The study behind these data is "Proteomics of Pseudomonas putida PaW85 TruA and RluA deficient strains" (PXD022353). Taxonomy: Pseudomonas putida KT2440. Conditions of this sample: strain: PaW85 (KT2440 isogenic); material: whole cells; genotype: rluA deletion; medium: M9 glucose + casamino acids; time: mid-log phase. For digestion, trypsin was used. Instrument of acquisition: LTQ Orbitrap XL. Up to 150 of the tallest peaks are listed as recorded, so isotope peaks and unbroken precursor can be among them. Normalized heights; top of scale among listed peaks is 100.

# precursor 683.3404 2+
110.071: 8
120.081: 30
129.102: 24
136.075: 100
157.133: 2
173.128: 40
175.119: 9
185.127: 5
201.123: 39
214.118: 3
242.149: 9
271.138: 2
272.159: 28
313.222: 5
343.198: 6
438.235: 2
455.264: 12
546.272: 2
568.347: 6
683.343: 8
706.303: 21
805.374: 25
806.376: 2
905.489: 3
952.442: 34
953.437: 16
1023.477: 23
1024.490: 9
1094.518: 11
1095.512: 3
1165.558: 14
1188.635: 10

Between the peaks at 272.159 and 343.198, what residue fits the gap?
Gap of 71.039 observed, consistent with residue mass 71.037 for alanine (A).

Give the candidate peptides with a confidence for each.
1. SLAAAFVC(+57.02)WGQR (confidence 0.99)

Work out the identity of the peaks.
173.128 -> a2, 201.123 -> b2, 952.442 -> y7, 120.081 -> immonium F, 272.159 -> b3, 805.374 -> y6, 1023.477 -> y8, 706.303 -> y5, 953.437 -> y7 M+1, 1165.558 -> y10, 1094.518 -> y9, 175.119 -> y1, 1024.490 -> y8 M+1, 343.198 -> b4, 185.127 -> internal LA, 214.118 -> internal AAA, 1095.512 -> y9 M+1, 806.376 -> y6 M+1, 157.133 -> internal LA-CO, 546.272 -> y4

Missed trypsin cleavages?
Zero.

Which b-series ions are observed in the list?
b2, b3 and b4.

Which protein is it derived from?
Acyl-CoA dehydrogenase (PP_3638, Q88GT0), residues 66 to 77.

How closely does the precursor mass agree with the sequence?
Calc. m/z 683.3402, error +0.2 ppm.